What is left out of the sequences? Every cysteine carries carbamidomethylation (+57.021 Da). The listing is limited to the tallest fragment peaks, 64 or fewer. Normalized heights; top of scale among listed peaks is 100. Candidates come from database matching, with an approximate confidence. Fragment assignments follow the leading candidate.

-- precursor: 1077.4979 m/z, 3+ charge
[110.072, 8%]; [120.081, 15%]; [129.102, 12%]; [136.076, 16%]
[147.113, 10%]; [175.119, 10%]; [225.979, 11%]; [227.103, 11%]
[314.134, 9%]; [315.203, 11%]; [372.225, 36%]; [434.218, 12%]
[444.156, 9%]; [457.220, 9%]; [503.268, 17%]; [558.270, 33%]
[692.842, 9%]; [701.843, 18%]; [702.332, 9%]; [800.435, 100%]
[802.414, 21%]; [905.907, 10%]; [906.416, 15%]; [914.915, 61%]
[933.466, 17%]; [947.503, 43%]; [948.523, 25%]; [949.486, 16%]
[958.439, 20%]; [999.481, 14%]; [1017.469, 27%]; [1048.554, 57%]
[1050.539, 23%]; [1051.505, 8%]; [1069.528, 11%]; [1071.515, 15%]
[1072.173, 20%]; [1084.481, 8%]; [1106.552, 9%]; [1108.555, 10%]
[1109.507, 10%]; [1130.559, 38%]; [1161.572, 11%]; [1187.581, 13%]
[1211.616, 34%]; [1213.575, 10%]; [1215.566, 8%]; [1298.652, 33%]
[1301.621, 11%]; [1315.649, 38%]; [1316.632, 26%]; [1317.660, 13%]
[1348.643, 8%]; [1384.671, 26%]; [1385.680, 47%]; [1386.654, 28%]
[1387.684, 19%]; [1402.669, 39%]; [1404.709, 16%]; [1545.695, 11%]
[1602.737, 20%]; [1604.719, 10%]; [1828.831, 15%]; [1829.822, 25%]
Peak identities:
y1 147.113
y3 315.203
y4 372.225
y5 503.268
y8 800.435
y9 947.503
y10 1048.554
y11 1211.616
y12 1298.652
y13 1385.680
y14 1545.695
y15 1602.737
y17 1828.831
y17(2+) 914.915
y18(2+) 958.439
b4 457.220
b5 558.270
b9 1017.469
b10 1130.559
b11 1187.581
b12 1315.649
b13 1402.669
b13(2+) 701.843
y1-H2O 129.102
y17-H2O(2+) 905.907
y17-NH3(2+) 906.416
b9-H2O 999.481
b13-H2O 1384.671
b13-H2O(2+) 692.842
p-H2O(3+) 1071.515
PE internal 227.103
SPE internal 314.134
PEGC internal 444.156
imm. H 110.072
imm. F 120.081
imm. Y 136.076
y17 iso1 1829.822
Putative IDs: {"ATFHTPFSQLGQSPEGCSSYTFPSLMGPAK": "high"}
PTMs: only the fixed ones
Theoretical neutral mass: 3229.4849 Da
Error: -4.0 ppm
Matched intensity: 71%
Cleavages seen: 19 of 29

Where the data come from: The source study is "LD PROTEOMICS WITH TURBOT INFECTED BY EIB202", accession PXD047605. The sample was prepared from Scophthalmus maximus. The sample: material: liver lipid droplets; time: 48 hours post-injection; treatment: PBS injection (control). The proteins had been digested by trypsin. The peptide ions were fragmented by HCD; the mass spectrometer was Q Exactive HF.